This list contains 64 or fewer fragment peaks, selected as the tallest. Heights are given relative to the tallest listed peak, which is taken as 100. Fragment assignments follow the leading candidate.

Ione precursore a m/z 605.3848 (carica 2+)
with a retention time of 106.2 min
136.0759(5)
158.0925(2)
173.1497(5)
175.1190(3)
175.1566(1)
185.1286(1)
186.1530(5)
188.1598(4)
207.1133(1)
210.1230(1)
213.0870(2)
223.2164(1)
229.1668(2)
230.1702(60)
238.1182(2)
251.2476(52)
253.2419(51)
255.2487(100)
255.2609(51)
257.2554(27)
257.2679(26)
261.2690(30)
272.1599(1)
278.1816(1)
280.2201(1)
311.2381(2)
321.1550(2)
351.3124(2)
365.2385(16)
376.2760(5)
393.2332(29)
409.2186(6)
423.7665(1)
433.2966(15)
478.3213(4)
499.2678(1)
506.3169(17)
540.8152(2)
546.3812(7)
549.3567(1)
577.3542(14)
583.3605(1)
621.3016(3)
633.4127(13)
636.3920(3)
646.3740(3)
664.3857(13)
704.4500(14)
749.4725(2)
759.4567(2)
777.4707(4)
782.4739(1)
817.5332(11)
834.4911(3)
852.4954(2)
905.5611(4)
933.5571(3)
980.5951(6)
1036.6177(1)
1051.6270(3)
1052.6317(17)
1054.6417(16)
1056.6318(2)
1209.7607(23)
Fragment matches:
376.2760 y1 +K[+229.1629]
433.2966 y2 +G
546.3812 y3 +L
633.4127 y4 +S
704.4500 y5 +A
817.5332 y6 +L
393.2332 b1 +[+229.1629]-Y
506.3169 b2 +L
577.3542 b3 +A
664.3857 b4 +S
777.4707 b5 +L
834.4911 b6 +G
646.3740 b4-18
759.4567 b5-18
365.2385 a1
478.3213 a2
549.3567 a3
636.3920 a4
749.4725 a5
1209.7607 precursor
272.1599 internal-LAS
136.0759 imm(Y)
230.1702 intact tag
Assignment: [+229.1629]-YLASLGK[+229.1629]
Conf.: firm, 99%
Calculated mass: 1208.7535 Da | Mass error: +1.3 ppm | Explained intensity: 37% | Cleavages seen: 6 of 6 | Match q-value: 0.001 | Protein's organism: Cyprinodon variegatus | Observed mass: 1208.755 Da | Residues the ladder does not order: none

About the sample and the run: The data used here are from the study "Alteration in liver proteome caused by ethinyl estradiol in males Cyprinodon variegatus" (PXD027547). This one is from Cyprinodon variegatus. Protease used: trypsin. Spectra were acquired on LTQ Orbitrap Elite.